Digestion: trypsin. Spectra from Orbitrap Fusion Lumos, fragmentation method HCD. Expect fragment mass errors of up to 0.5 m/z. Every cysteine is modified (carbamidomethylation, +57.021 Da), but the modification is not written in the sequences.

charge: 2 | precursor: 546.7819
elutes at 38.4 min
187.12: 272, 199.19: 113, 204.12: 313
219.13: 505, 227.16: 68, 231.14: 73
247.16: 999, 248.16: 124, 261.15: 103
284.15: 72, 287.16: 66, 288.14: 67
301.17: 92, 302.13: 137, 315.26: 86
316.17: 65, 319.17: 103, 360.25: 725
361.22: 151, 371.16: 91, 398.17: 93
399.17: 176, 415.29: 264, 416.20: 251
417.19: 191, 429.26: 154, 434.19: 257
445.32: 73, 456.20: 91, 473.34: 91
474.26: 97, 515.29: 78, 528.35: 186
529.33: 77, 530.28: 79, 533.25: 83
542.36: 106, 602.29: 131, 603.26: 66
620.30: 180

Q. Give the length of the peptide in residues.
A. Residue count: 10.

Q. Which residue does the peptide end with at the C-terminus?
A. Glutamine, symbol Q.

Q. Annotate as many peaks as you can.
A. 204.12 y2 | 319.17 y3 | 434.19 y4 | 533.25 y5 | 620.30 y6 | 247.16 b2 | 360.25 b3 | 473.34 b4 | 187.12 y2-17 | 301.17 y3-18 | 302.13 y3-17 | 515.29 y5-18 | 602.29 y6-18 | 542.36 b5-18 | 219.13 a2 | 445.32 a4 | 361.22 b3 isotope

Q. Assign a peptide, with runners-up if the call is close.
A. VFLISVDDGQ
Match probability: 0.99

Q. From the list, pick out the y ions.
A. y2, y3, y4, y5 and y6.

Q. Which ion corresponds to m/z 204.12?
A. m/z 204.12 is labelled y2, which refers to the last 2 residues (GQ), charge 1+.

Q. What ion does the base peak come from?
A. The ion b2 accounts for m/z 247.16: the first 2 residues (VF), charge 1+.